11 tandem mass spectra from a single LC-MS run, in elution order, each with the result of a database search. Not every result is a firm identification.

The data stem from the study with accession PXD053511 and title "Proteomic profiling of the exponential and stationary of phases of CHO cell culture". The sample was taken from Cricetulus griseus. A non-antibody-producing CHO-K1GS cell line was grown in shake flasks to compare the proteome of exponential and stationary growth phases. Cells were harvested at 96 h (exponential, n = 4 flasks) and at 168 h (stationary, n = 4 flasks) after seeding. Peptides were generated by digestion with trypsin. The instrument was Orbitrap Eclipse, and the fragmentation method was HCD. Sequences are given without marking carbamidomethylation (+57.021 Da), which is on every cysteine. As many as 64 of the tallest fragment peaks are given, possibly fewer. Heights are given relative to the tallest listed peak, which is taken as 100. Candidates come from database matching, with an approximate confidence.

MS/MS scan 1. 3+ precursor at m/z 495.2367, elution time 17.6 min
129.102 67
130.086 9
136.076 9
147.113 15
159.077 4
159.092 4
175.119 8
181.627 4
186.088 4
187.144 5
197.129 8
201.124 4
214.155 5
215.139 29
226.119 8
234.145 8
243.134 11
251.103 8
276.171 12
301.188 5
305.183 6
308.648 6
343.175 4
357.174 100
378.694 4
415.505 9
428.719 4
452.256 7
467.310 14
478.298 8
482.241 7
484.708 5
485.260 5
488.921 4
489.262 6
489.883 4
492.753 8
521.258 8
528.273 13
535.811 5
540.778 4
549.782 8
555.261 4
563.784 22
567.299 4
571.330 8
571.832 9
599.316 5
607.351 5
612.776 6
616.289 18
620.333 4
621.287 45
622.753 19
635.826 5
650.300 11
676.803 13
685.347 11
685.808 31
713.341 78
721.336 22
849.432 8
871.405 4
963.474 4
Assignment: LEDYNKAESEASK
Conf.: 0.99
Peak annotations:
147.113,y1
234.145,y2
305.183,y3
521.258,y5
650.300,y6
721.336,y7
849.432,y8
963.474,y9
482.241,y9++
621.287,y11++
685.808,y12++
243.134,b2
129.102,y1-H2O
130.086,y1-NH3
555.261,y10-NH3++
612.776,y11-NH3++
676.803,y12-H2O++
215.139,a2
136.076,immonium Y

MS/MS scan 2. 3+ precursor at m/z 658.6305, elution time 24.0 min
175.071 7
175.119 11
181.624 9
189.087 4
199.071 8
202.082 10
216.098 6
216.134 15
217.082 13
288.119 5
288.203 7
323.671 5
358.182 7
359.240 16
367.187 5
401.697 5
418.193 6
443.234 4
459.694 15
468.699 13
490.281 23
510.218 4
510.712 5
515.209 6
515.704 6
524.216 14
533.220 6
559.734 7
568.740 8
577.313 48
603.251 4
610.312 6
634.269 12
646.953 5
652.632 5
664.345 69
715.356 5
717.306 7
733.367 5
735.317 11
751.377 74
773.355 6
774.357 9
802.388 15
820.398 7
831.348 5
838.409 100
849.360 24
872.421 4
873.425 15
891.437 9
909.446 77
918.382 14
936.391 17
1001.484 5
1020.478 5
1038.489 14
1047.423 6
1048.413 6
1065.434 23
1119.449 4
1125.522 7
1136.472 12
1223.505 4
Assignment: SKSDSETNSEASSSSMALR
Conf.: 0.99
Peak annotations:
175.119,y1
288.203,y2
359.240,y3
490.281,y4
577.313,y5
664.345,y6
751.377,y7
838.409,y8
909.446,y9
1038.489,y10
1125.522,y11
216.134,b2
418.193,b4
634.269,b6
735.317,b7
849.360,b8
936.391,b9
468.699,b9++
1065.434,b10
533.220,b10++
1136.472,b11
568.740,b11++
1223.505,b12
323.671,y6-H2O++
733.367,y7-H2O
367.187,y7-H2O++
820.398,y8-H2O
891.437,y9-H2O
1020.478,y10-H2O
717.306,b7-H2O
831.348,b8-H2O
918.382,b9-H2O
459.694,b9-H2O++
1047.423,b10-H2O
1048.413,b10-NH3
524.216,b10-H2O++
1119.449,b11-NH3
559.734,b11-H2O++
603.251,b12-H2O++
652.632,parent-H2O+++
175.071,internal SS
189.087,internal SE-CO
199.071,internal SE-H2O
202.082,internal NS
216.098,internal TN
217.082,internal SE
288.119,internal SEA

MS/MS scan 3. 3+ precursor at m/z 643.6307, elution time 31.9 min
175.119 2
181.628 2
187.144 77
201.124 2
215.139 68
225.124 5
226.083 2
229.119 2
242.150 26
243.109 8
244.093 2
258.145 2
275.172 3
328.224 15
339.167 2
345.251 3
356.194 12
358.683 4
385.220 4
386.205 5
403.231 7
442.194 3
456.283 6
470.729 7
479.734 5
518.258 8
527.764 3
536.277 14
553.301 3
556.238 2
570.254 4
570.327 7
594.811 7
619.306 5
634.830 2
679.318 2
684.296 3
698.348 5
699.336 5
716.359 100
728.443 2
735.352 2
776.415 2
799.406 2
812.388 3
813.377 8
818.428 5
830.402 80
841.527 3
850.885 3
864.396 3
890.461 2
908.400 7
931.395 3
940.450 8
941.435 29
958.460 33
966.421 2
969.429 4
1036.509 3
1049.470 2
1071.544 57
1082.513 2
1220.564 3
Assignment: IDDEVHGAEVEETQTEK
Conf.: 0.90
Peak annotations:
735.352,y6
864.396,y7
1220.564,y11
679.318,y12++
850.885,y15++
908.400,y16++
229.119,b2
966.421,b9
258.145,y2-H2O
201.124,a2
Likely interfering peptide: TIIQNPTDQQK [z=2] - b2 215.139, y2 275.172, b3 328.224, y3 403.231, b4 456.283, y4 518.258, b5 570.327, y5 619.306, y6 716.359, y7 830.402, y8 958.460, y9 1071.544

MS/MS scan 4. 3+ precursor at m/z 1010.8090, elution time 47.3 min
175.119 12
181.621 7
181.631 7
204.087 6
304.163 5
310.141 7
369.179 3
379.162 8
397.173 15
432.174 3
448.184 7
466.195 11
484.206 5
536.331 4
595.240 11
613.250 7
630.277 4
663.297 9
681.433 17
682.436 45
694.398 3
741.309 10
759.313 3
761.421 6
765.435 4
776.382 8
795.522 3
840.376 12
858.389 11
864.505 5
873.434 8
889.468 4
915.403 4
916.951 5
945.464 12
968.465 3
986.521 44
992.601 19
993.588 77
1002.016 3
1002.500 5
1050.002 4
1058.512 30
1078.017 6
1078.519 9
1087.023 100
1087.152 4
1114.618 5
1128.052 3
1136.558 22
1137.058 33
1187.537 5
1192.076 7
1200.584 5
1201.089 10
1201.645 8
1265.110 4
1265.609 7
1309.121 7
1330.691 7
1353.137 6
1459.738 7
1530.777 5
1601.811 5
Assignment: EPTSSEQVGPEGSGSAAEESKPILTEEER
Conf.: 0.99
Peak annotations:
175.119,y1
304.163,y2
663.297,y5
776.382,y6
889.468,y7
986.521,y8
1114.618,y9
1201.645,y10
1330.691,y11
1459.738,y12
1530.777,y13
1601.811,y14
873.434,y16++
916.951,y17++
945.464,y18++
1058.512,y20++
1087.023,y21++
1136.558,y22++
1200.584,y23++
1265.110,y24++
759.313,b7
858.389,b8
915.403,b9
1050.002,y20-NH3++
1078.017,y21-H2O++
1078.519,y21-NH3++
1128.052,y22-NH3++
1192.076,y23-NH3++
310.141,b3-H2O
397.173,b4-H2O
484.206,b5-H2O
613.250,b6-H2O
741.309,b7-H2O
840.376,b8-H2O
432.174,internal SSEQ
630.277,internal PTSSEQ
1137.058,y22++ 13C
1201.089,y23++ 13C
1265.609,y24++ 13C

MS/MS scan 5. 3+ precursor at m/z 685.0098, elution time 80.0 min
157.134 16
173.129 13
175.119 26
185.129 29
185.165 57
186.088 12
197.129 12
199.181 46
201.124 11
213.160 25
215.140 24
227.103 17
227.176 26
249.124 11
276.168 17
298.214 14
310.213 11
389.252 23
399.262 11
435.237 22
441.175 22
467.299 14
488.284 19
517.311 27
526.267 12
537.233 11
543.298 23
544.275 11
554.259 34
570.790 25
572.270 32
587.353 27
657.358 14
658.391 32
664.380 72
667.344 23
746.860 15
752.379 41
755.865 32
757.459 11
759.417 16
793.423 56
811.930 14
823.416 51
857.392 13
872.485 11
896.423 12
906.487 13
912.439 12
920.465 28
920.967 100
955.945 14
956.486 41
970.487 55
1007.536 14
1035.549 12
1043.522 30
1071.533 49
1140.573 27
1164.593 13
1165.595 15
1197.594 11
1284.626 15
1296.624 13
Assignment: LIANMPESGPSYEFQLTR
Conf.: 0.99
Peak annotations:
175.119,y1
276.168,y2
389.252,y3
517.311,y4
664.380,y5
793.423,y6
956.486,y7
1043.522,y8
1140.573,y9
570.790,y9++
1197.594,y10
1284.626,y11
755.865,y13++
227.176,b2
298.214,b3
543.298,b5
746.860,y13-H2O++
526.267,b5-NH3
896.423,b9-NH3
199.181,a2
Likely interfering peptide: ALITFAGM[+15.9949]IPYR [z=2] - b2 185.129, b4 399.262, y3 435.237, y6 752.379, y7 823.416, y8 970.487, y9 1071.533

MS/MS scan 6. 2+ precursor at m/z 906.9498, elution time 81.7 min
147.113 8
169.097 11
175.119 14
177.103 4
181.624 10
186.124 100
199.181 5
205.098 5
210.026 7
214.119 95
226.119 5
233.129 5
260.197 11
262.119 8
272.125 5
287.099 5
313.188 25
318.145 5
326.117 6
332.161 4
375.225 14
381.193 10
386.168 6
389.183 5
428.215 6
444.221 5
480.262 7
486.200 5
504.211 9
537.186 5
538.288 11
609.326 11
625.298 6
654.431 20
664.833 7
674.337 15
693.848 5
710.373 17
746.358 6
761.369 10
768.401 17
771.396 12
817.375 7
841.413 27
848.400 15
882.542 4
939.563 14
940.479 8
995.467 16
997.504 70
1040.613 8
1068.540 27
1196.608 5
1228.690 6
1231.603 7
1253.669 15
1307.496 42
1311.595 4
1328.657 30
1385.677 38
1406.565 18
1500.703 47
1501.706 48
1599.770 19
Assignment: NVVDGPYAGVMTAYDLK
Conf.: 0.99
Peak annotations:
147.113,y1
260.197,y2
375.225,y3
538.288,y4
609.326,y5
710.373,y6
841.413,y7
940.479,y8
997.504,y9
1068.540,y10
1231.603,y11
1328.657,y12
664.833,y12++
1385.677,y13
1500.703,y14
1599.770,y15
214.119,b2
313.188,b3
428.215,b4
186.124,a2
272.125,internal VDG
318.145,internal GPY
332.161,internal PYA
389.183,internal GPYA
1501.706,y14 13C

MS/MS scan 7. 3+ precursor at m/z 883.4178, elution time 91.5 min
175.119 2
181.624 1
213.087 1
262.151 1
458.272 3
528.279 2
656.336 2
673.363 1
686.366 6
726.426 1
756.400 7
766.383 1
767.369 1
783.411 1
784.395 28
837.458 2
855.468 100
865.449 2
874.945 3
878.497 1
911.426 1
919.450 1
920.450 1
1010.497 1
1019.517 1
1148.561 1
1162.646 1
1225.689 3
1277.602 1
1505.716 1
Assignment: APVLQMDSSVFLDDDSNQPMPVSR
Conf.: 0.60
Peak annotations:
175.119,y1
262.151,y2
458.272,y4
686.366,y6
911.426,b9-H2O
1010.497,b10-H2O

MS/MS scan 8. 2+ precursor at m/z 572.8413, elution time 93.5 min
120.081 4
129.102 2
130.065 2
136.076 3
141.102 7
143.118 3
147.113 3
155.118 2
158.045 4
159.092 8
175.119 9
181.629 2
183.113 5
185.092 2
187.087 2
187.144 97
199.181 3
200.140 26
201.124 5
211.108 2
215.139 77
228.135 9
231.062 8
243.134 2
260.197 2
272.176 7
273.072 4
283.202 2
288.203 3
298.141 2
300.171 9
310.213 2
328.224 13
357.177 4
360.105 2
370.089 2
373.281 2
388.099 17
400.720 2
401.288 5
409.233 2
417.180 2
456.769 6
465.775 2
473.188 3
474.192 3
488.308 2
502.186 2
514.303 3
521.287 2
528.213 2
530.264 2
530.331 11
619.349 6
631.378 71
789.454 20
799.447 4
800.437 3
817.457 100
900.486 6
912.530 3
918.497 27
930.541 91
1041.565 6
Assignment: TLLWTELIR
Conf.: 0.99
Peak annotations:
175.119,y1
288.203,y2
401.288,y3
530.331,y4
631.378,y5
817.457,y6
409.233,y6++
930.541,y7
465.775,y7++
215.139,b2
328.224,b3
514.303,b4
799.447,y6-H2O
800.437,y6-NH3
400.720,y6-NH3++
912.530,y7-H2O
456.769,y7-H2O++
310.213,b3-H2O
187.144,a2
243.134,internal EL
272.176,internal LW-CO
300.171,internal LW
417.180,internal WTE
530.264,internal LWTE
159.092,immonium W
Likely interfering peptide: NLEGIMDILK [z=2] - y1 147.113, b2 228.135, y2 260.197, b3 357.177, y3 373.281, y4 488.308, y5 619.349, y7 789.454, y8 918.497

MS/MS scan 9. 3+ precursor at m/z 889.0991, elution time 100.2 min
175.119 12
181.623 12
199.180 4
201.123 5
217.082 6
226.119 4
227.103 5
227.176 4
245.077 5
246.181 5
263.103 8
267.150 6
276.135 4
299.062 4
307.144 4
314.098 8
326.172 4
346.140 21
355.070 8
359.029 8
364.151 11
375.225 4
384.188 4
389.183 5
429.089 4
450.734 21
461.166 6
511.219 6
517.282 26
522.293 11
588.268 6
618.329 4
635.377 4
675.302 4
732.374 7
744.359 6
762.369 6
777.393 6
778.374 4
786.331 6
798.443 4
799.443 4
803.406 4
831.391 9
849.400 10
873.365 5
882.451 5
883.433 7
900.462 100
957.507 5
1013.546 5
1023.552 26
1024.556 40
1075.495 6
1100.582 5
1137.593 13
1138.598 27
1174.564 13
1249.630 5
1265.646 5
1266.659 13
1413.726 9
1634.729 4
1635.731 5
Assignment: VTFGEDLSPEVFDESLPANTPLCK
Conf.: 0.99
Peak annotations:
307.144,y2
517.282,y4
618.329,y5
732.374,y6
803.406,y7
900.462,y8
450.734,y8++
1013.546,y9
1100.582,y10
201.123,b2
762.369,b7
849.400,b8
1075.495,b10
1174.564,b11
882.451,y8-H2O
744.359,b7-H2O
831.391,b8-H2O
1634.729,b15-H2O
227.103,internal PE
245.077,internal ED
263.103,internal FD
326.172,internal PEV
384.188,internal PANT
588.268,internal PEVFD
1635.731,b15-H2O 13C
Likely interfering peptide: DTFFQNPQYIFEVK [z=2] - b2 217.082, y2 246.181, b3 364.151, y3 375.225, b4 511.219, y4 522.293, y5 635.377, y6 798.443, y8 1023.552, y9 1137.593, y10 1265.646

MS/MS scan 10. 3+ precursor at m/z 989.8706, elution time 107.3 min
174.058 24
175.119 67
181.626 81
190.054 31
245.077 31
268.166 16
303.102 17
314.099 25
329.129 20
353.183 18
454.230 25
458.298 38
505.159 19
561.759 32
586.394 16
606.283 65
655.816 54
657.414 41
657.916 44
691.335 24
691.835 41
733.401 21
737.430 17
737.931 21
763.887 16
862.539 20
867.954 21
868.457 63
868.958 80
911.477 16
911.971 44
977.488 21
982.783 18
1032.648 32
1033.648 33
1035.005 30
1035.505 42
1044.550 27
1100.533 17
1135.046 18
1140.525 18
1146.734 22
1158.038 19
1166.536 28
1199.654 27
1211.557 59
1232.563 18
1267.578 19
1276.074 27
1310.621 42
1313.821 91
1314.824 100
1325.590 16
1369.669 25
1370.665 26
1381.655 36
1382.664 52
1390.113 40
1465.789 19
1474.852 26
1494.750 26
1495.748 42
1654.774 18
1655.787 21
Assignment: [+42.0106]-SGATIVHDTSEAVALCPALGLYLKPITK
Conf.: 0.90
Peak annotations:
458.298,y4
586.394,y5
862.539,y7
1032.648,y9
1313.821,y12
657.414,y12++
737.430,y13++
1140.525,b11
1211.557,b12
606.283,b12++
1310.621,b13
655.816,b13++
1381.655,b14
691.335,b14++
1494.750,b15
1654.774,b16
454.230,b5-H2O
561.759,b11-H2O++
329.129,internal CPA
657.916,y12++ 13C
737.931,y13++ 13C
1033.648,y9 13C
1314.824,y12 13C
1382.664,b14 13C
1495.748,b15 13C
1655.787,b16 13C

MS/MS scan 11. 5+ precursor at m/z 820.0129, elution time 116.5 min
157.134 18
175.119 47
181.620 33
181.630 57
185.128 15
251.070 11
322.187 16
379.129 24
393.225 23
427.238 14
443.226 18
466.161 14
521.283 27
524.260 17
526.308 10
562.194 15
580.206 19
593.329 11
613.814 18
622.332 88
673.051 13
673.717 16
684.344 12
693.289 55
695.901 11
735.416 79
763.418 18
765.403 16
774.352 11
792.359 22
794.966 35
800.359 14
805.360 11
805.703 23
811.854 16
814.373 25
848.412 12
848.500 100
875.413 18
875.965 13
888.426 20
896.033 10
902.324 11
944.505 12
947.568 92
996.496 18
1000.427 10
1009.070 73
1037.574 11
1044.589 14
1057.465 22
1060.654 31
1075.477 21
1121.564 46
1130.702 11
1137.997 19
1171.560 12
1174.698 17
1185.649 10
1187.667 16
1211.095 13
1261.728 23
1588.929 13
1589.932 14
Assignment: ALEAFDLDPAQWGVNVQPYSGSPANLAAYTALLQPHDR
Conf.: 0.60
Peak annotations:
175.119,y1
524.260,y4
765.403,y6
875.965,y16++
1121.564,y21++
185.128,b2
875.413,b8
1171.560,b11
157.134,a2